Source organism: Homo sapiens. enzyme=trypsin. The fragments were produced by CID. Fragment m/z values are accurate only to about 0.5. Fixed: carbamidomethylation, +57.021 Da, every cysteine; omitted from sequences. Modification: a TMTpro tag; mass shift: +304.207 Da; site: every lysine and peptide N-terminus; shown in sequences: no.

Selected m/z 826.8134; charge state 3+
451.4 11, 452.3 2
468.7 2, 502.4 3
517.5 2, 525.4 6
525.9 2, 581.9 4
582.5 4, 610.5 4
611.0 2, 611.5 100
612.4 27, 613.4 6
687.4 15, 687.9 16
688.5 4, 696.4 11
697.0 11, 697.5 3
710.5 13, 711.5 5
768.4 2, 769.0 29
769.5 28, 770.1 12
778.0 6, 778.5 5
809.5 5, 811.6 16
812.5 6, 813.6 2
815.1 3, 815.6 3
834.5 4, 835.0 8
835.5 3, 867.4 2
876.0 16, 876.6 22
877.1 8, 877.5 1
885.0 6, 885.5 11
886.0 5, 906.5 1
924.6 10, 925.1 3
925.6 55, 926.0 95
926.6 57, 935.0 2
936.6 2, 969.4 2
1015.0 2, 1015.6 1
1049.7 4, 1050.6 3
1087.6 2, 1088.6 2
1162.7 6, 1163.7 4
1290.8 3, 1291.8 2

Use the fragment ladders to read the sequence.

The neutral mass of the precursor (m/z 826.8134, 3+) is 2477.418 Da.

y-ion series, C-terminus onward, starting at 19.018 (water plus a proton):
y1 451.4: +432.4 = K(+304.21)
y2 611.5: +160.1 = C(+57.02)
y3 710.5: +99.0 = V
y4 811.6: +101.1 = T
y5 924.6: +113.0 = L/I
y6 1087.6: +163.0 = Y
From the last y ion to the whole peptide (MH+): 1390.8 = a gap, left open

b fragments, read from the N-terminus, starting with one proton (1.007):
b2 517.5: +516.5 = a gap that may be D + P, or L/I + V, after taking off the terminal +304.21 (this step gives no order)
b ion 936.6: +419.1 = a gap, left open
b ion 1049.7: +113.1 = L/I
b ion 1162.7: +113.0 = L/I
b ion 1290.8: +128.1 = Q

b 1290.8 plus y 1087.6 differs from the neutral mass plus two protons by 101.0 = T

Sequence with mass gaps: [516.5][419.1]LLQTYLTVCK. I and L are not distinguished.

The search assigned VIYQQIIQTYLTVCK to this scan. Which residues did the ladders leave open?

516.5 Da is (tmtpro)-VI, whose residues add up to 516.360.
419.1 Da is YQQ, whose residues add up to 419.180.
Whole peptide: calculated 2477.421 Da, measured 2477.418.

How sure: 99%
Peak identities: 451.4 y1, 452.3 y1 isotope, 517.5 b2, 581.9 b7 2+, 611.5 y2, 612.4 y2 isotope, 687.4 b9-H2O 2+, 696.4 b9 2+, 710.5 y3, 711.5 y3 isotope, 769.0 b10-H2O 2+, 811.6 y4, 812.5 y4 isotope, 876.0 b12-H2O 2+, 885.5 b12 2+, 924.6 y5, 926.0 b13-H2O 2+, 936.6 b5, 1049.7 b6, 1050.6 b6 isotope, 1087.6 y6, 1088.6 y6 isotope, 1162.7 b7, 1163.7 b7 isotope, 1290.8 b8, 1291.8 b8 isotope